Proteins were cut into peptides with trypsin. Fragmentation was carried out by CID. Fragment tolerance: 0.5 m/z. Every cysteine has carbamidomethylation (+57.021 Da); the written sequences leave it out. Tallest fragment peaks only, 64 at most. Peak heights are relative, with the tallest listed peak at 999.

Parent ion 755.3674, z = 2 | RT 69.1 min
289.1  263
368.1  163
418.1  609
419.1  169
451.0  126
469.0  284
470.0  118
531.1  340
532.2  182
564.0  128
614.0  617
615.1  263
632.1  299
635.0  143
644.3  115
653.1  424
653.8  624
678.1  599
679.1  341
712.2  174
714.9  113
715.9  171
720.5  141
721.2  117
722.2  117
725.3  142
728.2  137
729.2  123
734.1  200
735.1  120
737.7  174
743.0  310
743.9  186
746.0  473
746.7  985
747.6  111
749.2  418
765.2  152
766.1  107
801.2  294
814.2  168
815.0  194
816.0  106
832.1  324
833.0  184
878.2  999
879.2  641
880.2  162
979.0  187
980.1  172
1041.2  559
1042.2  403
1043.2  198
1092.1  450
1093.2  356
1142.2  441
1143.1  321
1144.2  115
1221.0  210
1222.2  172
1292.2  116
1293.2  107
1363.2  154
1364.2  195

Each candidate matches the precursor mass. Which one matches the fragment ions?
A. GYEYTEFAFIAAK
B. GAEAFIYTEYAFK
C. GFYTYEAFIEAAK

Answer C: GFYTYEAFIEAAK.

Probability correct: 0.99
Matched peaks:
289.1,y3
418.1,y4
531.1,y5
678.1,y6
749.2,y7
878.2,y8
1041.2,y9
1142.2,y10
653.1,y11++
368.1,b3
469.0,b4
632.1,b5
832.1,b7
979.0,b8
1092.1,b9
1292.2,b11
451.0,b4-H2O
614.0,b5-H2O
743.0,b6-H2O
814.2,b7-H2O
746.0,p-H2O++
419.1,y4 isotope
470.0,b4 isotope
615.1,b5-H2O isotope
679.1,y6 isotope
743.9,b6-H2O isotope
833.0,b7 isotope
879.2,y8 isotope
1042.2,y9 isotope
1093.2,b9 isotope
1143.1,y10 isotope
1293.2,b11 isotope